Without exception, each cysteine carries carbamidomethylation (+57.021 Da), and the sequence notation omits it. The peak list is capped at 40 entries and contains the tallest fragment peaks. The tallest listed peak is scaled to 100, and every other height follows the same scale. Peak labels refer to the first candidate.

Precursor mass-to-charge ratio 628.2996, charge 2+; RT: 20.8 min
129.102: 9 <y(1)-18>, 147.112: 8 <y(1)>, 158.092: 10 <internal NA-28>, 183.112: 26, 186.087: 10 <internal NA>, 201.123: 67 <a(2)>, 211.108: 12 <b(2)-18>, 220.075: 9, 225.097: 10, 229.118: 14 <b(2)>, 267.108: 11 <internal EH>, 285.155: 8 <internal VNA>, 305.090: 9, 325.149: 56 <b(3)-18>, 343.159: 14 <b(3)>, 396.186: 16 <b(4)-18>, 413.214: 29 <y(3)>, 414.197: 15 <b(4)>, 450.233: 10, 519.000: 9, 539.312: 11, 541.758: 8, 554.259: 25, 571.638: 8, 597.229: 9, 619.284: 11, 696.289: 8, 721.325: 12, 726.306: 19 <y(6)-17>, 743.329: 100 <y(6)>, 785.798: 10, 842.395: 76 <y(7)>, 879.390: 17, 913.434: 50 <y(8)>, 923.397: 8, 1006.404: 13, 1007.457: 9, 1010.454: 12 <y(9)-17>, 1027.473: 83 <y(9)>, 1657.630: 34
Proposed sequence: EVNAVNSEHEK
Confidence: secure
Chemical formula: C51H82N16O21; Monoisotopic mass: 1254.5840 Da; Precursor error: +0.5 ppm; Explained intensity: 71%; Bonds covered: 6 of 10; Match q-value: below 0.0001
Probable second peptide in the scan: CSGASACAQSQK (2+), giving 305.090 [b(3)]; 721.325 [y(6)]; 879.390 [y(8)]; 1007.457 [y(10)]

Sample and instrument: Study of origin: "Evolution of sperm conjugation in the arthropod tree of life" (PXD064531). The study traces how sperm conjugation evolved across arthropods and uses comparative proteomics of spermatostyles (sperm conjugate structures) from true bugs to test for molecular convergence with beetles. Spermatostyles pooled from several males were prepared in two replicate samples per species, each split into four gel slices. Experimental condition: organism: Cuerna striata; material: spermatostyles (pooled from several males); extract: SDS-PAGE gel slice, in-gel tryptic digest; fraction: gel slice 2. The protease here was trypsin. For these measurements the instrument was Orbitrap Fusion Lumos.